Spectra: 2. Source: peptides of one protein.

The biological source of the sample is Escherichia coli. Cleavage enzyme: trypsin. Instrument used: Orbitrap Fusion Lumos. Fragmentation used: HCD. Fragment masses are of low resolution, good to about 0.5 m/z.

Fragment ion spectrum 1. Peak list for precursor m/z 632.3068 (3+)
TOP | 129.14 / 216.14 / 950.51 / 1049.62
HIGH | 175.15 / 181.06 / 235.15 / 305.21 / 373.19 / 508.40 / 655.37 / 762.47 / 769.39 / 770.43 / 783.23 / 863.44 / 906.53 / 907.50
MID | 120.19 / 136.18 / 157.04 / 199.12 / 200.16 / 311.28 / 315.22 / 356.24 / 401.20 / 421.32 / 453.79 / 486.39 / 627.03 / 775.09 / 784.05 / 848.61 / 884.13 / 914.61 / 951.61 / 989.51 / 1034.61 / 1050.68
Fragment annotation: y1 +R at 175.15, y3 +VF at 421.32, y4 +S at 508.40, y5 +F at 655.37, y6 +N at 769.39, y7 +H at 906.53, y7++ at 453.79, y8 +Q at 1034.61, y13++ at 848.61, y14++ +A at 884.13, b2 +KA at 200.16, b8 at 989.51, y2-NH3 at 305.21, b3++ or y1-H2O at 157.04, immonium F at 120.19, y6 iso1 at 770.43, y7 iso1 at 907.50
Top hit: KALQEC(cam)MQHNFSVFR, probability 0.99

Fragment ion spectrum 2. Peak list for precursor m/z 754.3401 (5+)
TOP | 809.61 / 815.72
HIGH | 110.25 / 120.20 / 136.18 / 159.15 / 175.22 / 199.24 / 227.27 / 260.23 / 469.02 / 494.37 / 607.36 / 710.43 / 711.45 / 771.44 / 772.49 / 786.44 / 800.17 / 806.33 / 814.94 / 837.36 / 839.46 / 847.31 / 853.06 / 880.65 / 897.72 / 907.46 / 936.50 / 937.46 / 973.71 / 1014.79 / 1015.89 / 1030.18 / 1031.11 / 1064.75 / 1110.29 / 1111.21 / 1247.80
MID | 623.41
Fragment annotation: y1 +R at 175.22, y4 +SMT at 494.37, y5 +E at 623.41, y6 +S at 710.43, y7 +E at 839.46, y8 +P at 936.50, y8++ at 469.02, b7 at 771.44, b15++ at 880.65, b16++ +W at 973.71, b17++ +L at 1030.18, b18++ +C(cam) at 1110.29, b19+++ +H at 786.44, b21+++ +SL at 853.06, b22+++ +Y at 907.46, immonium H at 110.25, immonium F at 120.20, immonium Y at 136.18, immonium W at 159.15, y6 iso1 at 711.45, b7 iso1 at 772.49, y8 iso1 at 937.46
Top hit: GAHSRFDFPDRDDENWLC(cam)HSLYLPESESMTR, probability 0.99

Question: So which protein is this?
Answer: Succinate dehydrogenase flavoprotein subunit (sdhA, P0AC43).

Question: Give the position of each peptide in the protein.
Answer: KALQECMQHNFSVFR (461-475), GAHSRFDFPDRDDENWLCHSLYLPESESMTR (538-568).

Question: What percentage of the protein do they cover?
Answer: 46 of the 588 residues, or 8%.